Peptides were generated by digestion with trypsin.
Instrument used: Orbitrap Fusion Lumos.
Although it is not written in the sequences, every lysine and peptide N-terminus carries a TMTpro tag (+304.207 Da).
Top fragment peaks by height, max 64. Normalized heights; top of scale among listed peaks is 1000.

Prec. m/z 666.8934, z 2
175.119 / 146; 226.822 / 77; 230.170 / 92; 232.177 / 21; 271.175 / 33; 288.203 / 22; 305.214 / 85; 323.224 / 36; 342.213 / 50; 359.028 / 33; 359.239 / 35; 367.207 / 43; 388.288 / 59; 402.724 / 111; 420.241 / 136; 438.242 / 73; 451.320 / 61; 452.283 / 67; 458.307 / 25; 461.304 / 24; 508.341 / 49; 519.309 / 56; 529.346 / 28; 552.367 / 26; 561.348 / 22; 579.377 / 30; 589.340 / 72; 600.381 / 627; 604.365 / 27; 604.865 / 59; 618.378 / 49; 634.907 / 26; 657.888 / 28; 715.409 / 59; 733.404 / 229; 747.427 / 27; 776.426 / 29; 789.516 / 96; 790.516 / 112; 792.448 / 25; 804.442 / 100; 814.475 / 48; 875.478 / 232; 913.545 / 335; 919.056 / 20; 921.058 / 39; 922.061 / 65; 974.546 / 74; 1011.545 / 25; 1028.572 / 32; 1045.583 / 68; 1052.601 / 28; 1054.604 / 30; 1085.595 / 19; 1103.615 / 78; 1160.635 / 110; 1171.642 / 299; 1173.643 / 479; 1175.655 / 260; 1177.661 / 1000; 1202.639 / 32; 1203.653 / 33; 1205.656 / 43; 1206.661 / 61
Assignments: y1 at 175.12, y2-NH3 at 271.18, y2 at 288.20, whole tag at 305.21, y3-NH3 at 342.21, y3 at 359.24, b1 at 420.24, y4 at 458.31, b2 at 519.31, y5 at 529.35, y6 at 600.38, b3 at 618.38, p-H2O 2+ at 657.89, y7 at 715.41, b4 at 733.40, b5 at 804.44, y8 at 814.48, b6 at 875.48, y9 at 913.55, b7 at 974.55, b8 at 1045.58
Candidate: DVVDAAVALR (99%)
Modifications: only the fixed ones; Mass error: -0.8 ppm; Explained intensity: 38%; Neutral mass: 1331.772 Da; Stretches of unproven order: none